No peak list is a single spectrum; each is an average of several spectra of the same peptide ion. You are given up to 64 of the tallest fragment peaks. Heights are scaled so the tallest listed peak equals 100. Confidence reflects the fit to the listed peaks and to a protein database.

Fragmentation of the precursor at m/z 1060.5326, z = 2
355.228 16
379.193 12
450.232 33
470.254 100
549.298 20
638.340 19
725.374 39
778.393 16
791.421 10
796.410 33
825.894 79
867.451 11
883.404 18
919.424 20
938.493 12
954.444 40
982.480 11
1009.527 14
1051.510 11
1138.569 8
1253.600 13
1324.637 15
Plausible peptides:
1. VIAADPASAADEAFELVATMK (99%)
Mods: none
Molecular formula: C93H150N22O32S
Calculated monoisotopic mass: 2119.0507 Da
Bond coverage: 14 of 20
Explained peaks: 470.254 b5, 825.894 y16++, 954.444 y19++, 725.374 b8, 450.232 y4, 796.410 b9, 549.298 y5, 638.340 b7, 883.404 y17++, 355.228 b4, 778.393 b9-H2O, 1324.637 y12, 1009.527 y9, 1253.600 y11, 938.493 y8, 379.193 y3, 1051.510 precursor-H2O++, 867.451 b10, 982.480 b11, 791.421 y7, 1138.569 y10

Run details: The sample comes from Zea mays. Ion dissociation was performed by CID.